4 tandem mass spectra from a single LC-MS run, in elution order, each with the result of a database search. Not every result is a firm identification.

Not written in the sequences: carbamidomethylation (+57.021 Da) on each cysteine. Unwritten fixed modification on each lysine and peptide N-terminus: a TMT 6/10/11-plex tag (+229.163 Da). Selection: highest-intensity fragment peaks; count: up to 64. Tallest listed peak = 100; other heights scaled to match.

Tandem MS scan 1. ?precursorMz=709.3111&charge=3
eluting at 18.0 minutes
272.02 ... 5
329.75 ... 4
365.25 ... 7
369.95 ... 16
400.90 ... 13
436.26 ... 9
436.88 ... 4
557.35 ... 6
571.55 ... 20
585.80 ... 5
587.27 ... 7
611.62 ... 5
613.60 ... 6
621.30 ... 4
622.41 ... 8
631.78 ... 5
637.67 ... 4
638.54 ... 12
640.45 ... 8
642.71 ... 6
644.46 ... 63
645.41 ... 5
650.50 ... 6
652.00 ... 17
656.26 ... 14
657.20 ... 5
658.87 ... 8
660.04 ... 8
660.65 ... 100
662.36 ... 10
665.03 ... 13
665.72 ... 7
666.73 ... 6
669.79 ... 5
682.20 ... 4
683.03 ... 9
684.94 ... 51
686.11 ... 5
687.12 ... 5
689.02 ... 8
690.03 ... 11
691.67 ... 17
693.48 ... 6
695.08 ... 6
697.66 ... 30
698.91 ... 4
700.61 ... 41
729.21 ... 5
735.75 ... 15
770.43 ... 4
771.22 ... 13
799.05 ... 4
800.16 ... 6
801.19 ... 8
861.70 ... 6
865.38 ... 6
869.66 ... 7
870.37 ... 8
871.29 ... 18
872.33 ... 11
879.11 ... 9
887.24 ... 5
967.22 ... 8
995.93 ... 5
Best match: GASAAAAAAPDNSNAASEPS(+79.97)S
Estimated confidence: fair
Other contenders: GASAAAAAAPDNSNAAS(+79.97)EPSS - speculative
Too few site-determining ions to place the modification firmly.
Ion assignments (top candidate):
272.02 ... 5 y3-H3PO4
329.75 ... 4 unassigned
365.25 ... 7 unassigned
369.95 ... 16 y3
400.90 ... 13 unassigned
436.26 ... 9 b9++
436.88 ... 4 unassigned
557.35 ... 6 unassigned
571.55 ... 20 unassigned
585.80 ... 5 unassigned
587.27 ... 7 b5
611.62 ... 5 unassigned
613.60 ... 6 unassigned
621.30 ... 4 unassigned
622.41 ... 8 unassigned
631.78 ... 5 unassigned
637.67 ... 4 unassigned
638.54 ... 12 unassigned
640.45 ... 8 b6-H2O
642.71 ... 6 unassigned
644.46 ... 63 unassigned
645.41 ... 5 unassigned
650.50 ... 6 unassigned
652.00 ... 17 unassigned
656.26 ... 14 unassigned
657.20 ... 5 unassigned
658.87 ... 8 unassigned
660.04 ... 8 unassigned
660.65 ... 100 unassigned
662.36 ... 10 unassigned
665.03 ... 13 unassigned
665.72 ... 7 unassigned
666.73 ... 6 unassigned
669.79 ... 5 unassigned
682.20 ... 4 unassigned
683.03 ... 9 unassigned
684.94 ... 51 unassigned
686.11 ... 5 unassigned
687.12 ... 5 unassigned
689.02 ... 8 unassigned
690.03 ... 11 unassigned
691.67 ... 17 unassigned
693.48 ... 6 unassigned
695.08 ... 6 unassigned
697.66 ... 30 unassigned
698.91 ... 4 unassigned
700.61 ... 41 unassigned
729.21 ... 5 unassigned
735.75 ... 15 b15++
770.43 ... 4 unassigned
771.22 ... 13 b16++
799.05 ... 4 unassigned
800.16 ... 6 unassigned
801.19 ... 8 unassigned
861.70 ... 6 unassigned
865.38 ... 6 unassigned
869.66 ... 7 unassigned
870.37 ... 8 unassigned
871.29 ... 18 b9
872.33 ... 11 b9 M+1
879.11 ... 9 b18++
887.24 ... 5 unassigned
967.22 ... 8 unassigned
995.93 ... 5 unassigned

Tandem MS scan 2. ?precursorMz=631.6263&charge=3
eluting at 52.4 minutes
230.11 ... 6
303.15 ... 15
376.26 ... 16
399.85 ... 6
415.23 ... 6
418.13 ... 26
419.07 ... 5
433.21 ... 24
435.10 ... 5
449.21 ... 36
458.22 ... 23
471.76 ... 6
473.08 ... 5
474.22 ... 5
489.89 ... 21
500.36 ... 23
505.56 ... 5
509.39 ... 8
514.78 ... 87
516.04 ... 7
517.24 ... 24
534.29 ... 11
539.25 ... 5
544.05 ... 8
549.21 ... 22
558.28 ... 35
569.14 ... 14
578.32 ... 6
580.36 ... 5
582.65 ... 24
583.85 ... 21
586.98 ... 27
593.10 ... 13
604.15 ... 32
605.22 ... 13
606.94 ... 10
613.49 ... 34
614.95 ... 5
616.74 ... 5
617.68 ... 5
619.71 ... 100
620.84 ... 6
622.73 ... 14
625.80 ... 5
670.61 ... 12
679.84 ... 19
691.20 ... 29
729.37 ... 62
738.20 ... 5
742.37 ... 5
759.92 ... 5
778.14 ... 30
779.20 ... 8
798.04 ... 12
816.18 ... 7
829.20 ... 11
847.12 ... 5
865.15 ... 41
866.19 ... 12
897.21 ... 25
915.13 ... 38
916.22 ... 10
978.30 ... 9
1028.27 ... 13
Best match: SGS(+79.97)GMSVISSSSVDQR
Estimated confidence: tentative
Other contenders: S(+79.97)GSGMSVISSSSVDQR - speculative
Too few site-determining ions to place the modification firmly.
Ion assignments (top candidate):
230.11 ... 6 unassigned
303.15 ... 15 y2
376.26 ... 16 unassigned
399.85 ... 6 unassigned
415.23 ... 6 unassigned
418.13 ... 26 y3
419.07 ... 5 y3 M+1
433.21 ... 24 y8++
435.10 ... 5 unassigned
449.21 ... 36 unassigned
458.22 ... 23 unassigned
471.76 ... 6 unassigned
473.08 ... 5 unassigned
474.22 ... 5 unassigned
489.89 ... 21 y9++
500.36 ... 23 unassigned
505.56 ... 5 unassigned
509.39 ... 8 b9-H3PO4++
514.78 ... 87 b8++
516.04 ... 7 unassigned
517.24 ... 24 y4
534.29 ... 11 unassigned
539.25 ... 5 y10++
544.05 ... 8 unassigned
549.21 ... 22 b9-H2O++
558.28 ... 35 b9++
569.14 ... 14 unassigned
578.32 ... 6 unassigned
580.36 ... 5 unassigned
582.65 ... 24 y11++
583.85 ... 21 unassigned
586.98 ... 27 unassigned
593.10 ... 13 unassigned
604.15 ... 32 y5
605.22 ... 13 y5 M+1
606.94 ... 10 unassigned
613.49 ... 34 unassigned
614.95 ... 5 unassigned
616.74 ... 5 unassigned
617.68 ... 5 unassigned
619.71 ... 100 unassigned
620.84 ... 6 unassigned
622.73 ... 14 unassigned
625.80 ... 5 unassigned
670.61 ... 12 unassigned
679.84 ... 19 b12-H2O++
691.20 ... 29 y6
729.37 ... 62 b13-H2O++ or b5
738.20 ... 5 b13++
742.37 ... 5 unassigned
759.92 ... 5 unassigned
778.14 ... 30 y7
779.20 ... 8 y7 M+1
798.04 ... 12 unassigned
816.18 ... 7 b6
829.20 ... 11 unassigned
847.12 ... 5 unassigned
865.15 ... 41 y8
866.19 ... 12 y8 M+1
897.21 ... 25 b7-H2O
915.13 ... 38 b7
916.22 ... 10 b7 M+1
978.30 ... 9 y9
1028.27 ... 13 b8

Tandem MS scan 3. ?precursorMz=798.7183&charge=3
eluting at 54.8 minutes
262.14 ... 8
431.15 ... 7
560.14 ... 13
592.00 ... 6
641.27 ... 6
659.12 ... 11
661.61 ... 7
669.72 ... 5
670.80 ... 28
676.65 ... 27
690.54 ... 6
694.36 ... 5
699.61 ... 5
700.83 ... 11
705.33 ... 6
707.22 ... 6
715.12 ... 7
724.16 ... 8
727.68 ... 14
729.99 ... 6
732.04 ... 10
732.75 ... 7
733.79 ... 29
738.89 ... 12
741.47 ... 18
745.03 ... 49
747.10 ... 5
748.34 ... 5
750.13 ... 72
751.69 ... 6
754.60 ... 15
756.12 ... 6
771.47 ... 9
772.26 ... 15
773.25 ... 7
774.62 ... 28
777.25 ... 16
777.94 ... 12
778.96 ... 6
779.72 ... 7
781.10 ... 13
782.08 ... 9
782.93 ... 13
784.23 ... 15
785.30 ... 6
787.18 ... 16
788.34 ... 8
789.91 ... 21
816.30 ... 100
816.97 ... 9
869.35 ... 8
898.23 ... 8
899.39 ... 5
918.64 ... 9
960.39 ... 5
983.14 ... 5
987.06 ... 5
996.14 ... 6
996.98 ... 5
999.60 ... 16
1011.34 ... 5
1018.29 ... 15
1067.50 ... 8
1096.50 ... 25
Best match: S(+79.97)TSTPNVHM(+15.99)VSTTLHVDSR
Estimated confidence: speculative
Other contenders: STST(+79.97)PNVHM(+15.99)VSTTLHVDSR - speculative; STS(+79.97)TPNVHM(+15.99)VSTTLHVDSR - speculative; STSTPNVHM(+15.99)VS(+79.97)TTLHVDSR - speculative
Too few site-determining ions to place the modification firmly.
Ion assignments (top candidate):
262.14 ... 8 y2
431.15 ... 7 unassigned
560.14 ... 13 unassigned
592.00 ... 6 b9-H3PO4++
641.27 ... 6 unassigned
659.12 ... 11 unassigned
661.61 ... 7 unassigned
669.72 ... 5 unassigned
670.80 ... 28 unassigned
676.65 ... 27 unassigned
690.54 ... 6 b10++
694.36 ... 5 unassigned
699.61 ... 5 unassigned
700.83 ... 11 unassigned
705.33 ... 6 unassigned
707.22 ... 6 unassigned
715.12 ... 7 unassigned
724.16 ... 8 unassigned
727.68 ... 14 unassigned
729.99 ... 6 unassigned
732.04 ... 10 unassigned
732.75 ... 7 unassigned
733.79 ... 29 b11++
738.89 ... 12 unassigned
741.47 ... 18 unassigned
745.03 ... 49 unassigned
747.10 ... 5 unassigned
748.34 ... 5 unassigned
750.13 ... 72 unassigned
751.69 ... 6 unassigned
754.60 ... 15 unassigned
756.12 ... 6 unassigned
771.47 ... 9 unassigned
772.26 ... 15 unassigned
773.25 ... 7 unassigned
774.62 ... 28 unassigned
777.25 ... 16 unassigned
777.94 ... 12 unassigned
778.96 ... 6 unassigned
779.72 ... 7 unassigned
781.10 ... 13 unassigned
782.08 ... 9 unassigned
782.93 ... 13 unassigned
784.23 ... 15 b12++
785.30 ... 6 unassigned
787.18 ... 16 unassigned
788.34 ... 8 unassigned
789.91 ... 21 unassigned
816.30 ... 100 unassigned
816.97 ... 9 unassigned
869.35 ... 8 a6
898.23 ... 8 unassigned
899.39 ... 5 unassigned
918.64 ... 9 unassigned
960.39 ... 5 unassigned
983.14 ... 5 unassigned
987.06 ... 5 unassigned
996.14 ... 6 unassigned
996.98 ... 5 unassigned
999.60 ... 16 y18++
1011.34 ... 5 unassigned
1018.29 ... 15 b17-H3PO4++
1067.50 ... 8 unassigned
1096.50 ... 25 unassigned

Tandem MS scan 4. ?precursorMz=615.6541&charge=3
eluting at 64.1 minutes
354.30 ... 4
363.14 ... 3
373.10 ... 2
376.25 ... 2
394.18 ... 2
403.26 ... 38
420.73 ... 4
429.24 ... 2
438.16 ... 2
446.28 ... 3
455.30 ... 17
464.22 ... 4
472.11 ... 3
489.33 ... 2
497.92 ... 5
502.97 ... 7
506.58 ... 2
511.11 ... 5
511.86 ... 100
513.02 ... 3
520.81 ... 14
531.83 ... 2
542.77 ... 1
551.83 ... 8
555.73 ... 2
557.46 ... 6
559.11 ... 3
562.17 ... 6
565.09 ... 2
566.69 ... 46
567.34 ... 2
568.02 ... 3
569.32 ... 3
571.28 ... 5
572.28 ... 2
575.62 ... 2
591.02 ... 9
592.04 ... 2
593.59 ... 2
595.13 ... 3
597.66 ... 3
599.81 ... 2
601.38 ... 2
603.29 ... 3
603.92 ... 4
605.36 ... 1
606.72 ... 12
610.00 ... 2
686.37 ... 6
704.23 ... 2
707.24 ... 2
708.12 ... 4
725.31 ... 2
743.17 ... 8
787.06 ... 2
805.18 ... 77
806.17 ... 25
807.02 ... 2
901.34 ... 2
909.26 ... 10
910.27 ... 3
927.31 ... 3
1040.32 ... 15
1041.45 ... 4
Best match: GQGLTGPSLPPGT(+79.97)PTR
Estimated confidence: good
Other contenders: GQGLTGPSLPPGTPT(+79.97)R - speculative
Too few site-determining ions to place the modification firmly.
Residues the ladder does not order: G1-G3, L4-T5, P7-S8, P11-T13, P14-R16
Ion assignments (top candidate):
354.30 ... 4 unassigned
363.14 ... 3 unassigned
373.10 ... 2 y3
376.25 ... 2 unassigned
394.18 ... 2 unassigned
403.26 ... 38 y7++
420.73 ... 4 unassigned
429.24 ... 2 unassigned
438.16 ... 2 unassigned
446.28 ... 3 unassigned
455.30 ... 17 b8-H2O++
464.22 ... 4 b8++
472.11 ... 3 b3
489.33 ... 2 unassigned
497.92 ... 5 unassigned
502.97 ... 7 unassigned
506.58 ... 2 unassigned
511.11 ... 5 unassigned
511.86 ... 100 b9-H2O++
513.02 ... 3 unassigned
520.81 ... 14 b9++
531.83 ... 2 unassigned
542.77 ... 1 unassigned
551.83 ... 8 y10++
555.73 ... 2 unassigned
557.46 ... 6 unassigned
559.11 ... 3 unassigned
562.17 ... 6 unassigned
565.09 ... 2 unassigned
566.69 ... 46 unassigned
567.34 ... 2 unassigned
568.02 ... 3 unassigned
569.32 ... 3 b10++
571.28 ... 5 unassigned
572.28 ... 2 unassigned
575.62 ... 2 unassigned
591.02 ... 9 unassigned
592.04 ... 2 unassigned
593.59 ... 2 unassigned
595.13 ... 3 unassigned
597.66 ... 3 unassigned
599.81 ... 2 unassigned
601.38 ... 2 unassigned
603.29 ... 3 unassigned
603.92 ... 4 unassigned
605.36 ... 1 unassigned
606.72 ... 12 unassigned
610.00 ... 2 unassigned
686.37 ... 6 b5
704.23 ... 2 unassigned
707.24 ... 2 y7-H3PO4
708.12 ... 4 y6
725.31 ... 2 b6-H2O
743.17 ... 8 b6
787.06 ... 2 unassigned
805.18 ... 77 y7
806.17 ... 25 y7 M+1
807.02 ... 2 unassigned
901.34 ... 2 unassigned
909.26 ... 10 b8-H2O
910.27 ... 3 b8-H2O M+1
927.31 ... 3 b8
1040.32 ... 15 b9
1041.45 ... 4 b9 M+1

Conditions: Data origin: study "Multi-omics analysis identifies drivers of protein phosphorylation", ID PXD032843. Sample source (organism): Mus musculus. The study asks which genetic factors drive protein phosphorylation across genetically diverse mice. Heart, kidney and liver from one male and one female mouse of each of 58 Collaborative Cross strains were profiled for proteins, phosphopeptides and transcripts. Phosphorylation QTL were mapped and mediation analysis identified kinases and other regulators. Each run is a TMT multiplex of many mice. Experimental condition: strain: Collaborative Cross strains (mixed in multiplex); material: liver; treatment: fasted 6 hours; extract: Fe-NTA phosphopeptide enrichment; multiplexed samples: male and female mice of 58 Collaborative Cross strains plus pooled reference. Digestion enzyme: trypsin. Fragmentation type: CID. Fragments were measured at unit resolution, so match them within 0.5 m/z.